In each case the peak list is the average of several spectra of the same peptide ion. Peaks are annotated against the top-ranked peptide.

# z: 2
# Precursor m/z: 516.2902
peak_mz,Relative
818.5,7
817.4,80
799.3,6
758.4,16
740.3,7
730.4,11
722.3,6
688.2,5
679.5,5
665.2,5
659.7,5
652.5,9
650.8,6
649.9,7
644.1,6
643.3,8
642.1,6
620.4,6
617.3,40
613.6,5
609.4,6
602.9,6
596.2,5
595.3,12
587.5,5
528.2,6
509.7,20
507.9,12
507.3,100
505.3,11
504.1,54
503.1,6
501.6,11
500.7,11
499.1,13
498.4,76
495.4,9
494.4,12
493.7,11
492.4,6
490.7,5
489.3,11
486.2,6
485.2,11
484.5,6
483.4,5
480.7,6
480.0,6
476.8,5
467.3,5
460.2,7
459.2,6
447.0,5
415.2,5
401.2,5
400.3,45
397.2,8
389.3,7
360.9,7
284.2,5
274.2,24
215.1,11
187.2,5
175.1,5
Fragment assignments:
y1	175.1
y2	274.2
y3	389.3
y4	504.1
y5	617.3
y6	730.4
y7	817.4
b2	215.1
b4	415.2
b6	643.3
b7	758.4
y7-H2O(2+)	400.3
b3-H2O	284.2
b4-H2O	397.2
b7-H2O	740.3
a2	187.2
p-H2O(2+)	507.3
y4+i	505.3
y7+i	818.5
Call: LTSLLDDVR
Conf.: 0.99
Modified residues: none; Elemental formula: C44H78N12O16; Theoretical neutral mass: 1030.5659 Da; Intensity explained: 53%; Species: Schizosaccharomyces pombe; Residues the ladder does not order: L1-T2

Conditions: Derived from Schizosaccharomyces pombe. The experiment used CID for fragmentation. Low-resolution MS/MS; allow 0.5 m/z on fragment masses.